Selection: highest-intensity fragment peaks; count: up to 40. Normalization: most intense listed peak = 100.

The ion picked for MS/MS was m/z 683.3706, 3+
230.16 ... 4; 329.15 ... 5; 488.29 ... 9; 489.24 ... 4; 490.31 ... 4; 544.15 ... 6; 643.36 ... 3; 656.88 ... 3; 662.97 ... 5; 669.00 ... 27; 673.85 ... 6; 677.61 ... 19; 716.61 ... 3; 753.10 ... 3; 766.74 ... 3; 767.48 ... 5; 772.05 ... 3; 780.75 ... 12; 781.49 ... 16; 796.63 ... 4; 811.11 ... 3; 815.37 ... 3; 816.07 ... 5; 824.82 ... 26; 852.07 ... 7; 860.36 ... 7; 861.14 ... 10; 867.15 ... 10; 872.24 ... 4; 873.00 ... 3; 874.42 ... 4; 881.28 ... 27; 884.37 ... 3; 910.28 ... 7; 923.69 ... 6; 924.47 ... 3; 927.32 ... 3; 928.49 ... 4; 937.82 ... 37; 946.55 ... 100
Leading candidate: (tmt)-VQSLQATFGTFESILR with a sodium ion in place of a proton (+21.982 Da) (unlocalised) - low, 40%; else another sequence or form - low, 60%
Precursor neutral mass: 2047.090 Da
Peak labels: 488.29 = y(4), 753.10 = y(13)^2, 796.63 = y(14)^2, 860.36 = y(15)^2, 329.15 = b(1), 780.75 = b(12)^2, 824.82 = b(13)^2, 881.28 = b(14)^2, 937.82 = b(15)^2, 767.48 = b(5)-H2O, 677.61 = parent-H2O^3

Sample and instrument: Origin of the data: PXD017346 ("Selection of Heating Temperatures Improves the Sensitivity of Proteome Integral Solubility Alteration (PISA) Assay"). Biological source: Homo sapiens. The sample: material: cell line lysate. The peptides result from digestion with trypsin. Measured on Orbitrap Fusion (CID). The fragment scans are low resolution (about ±0.5 m/z).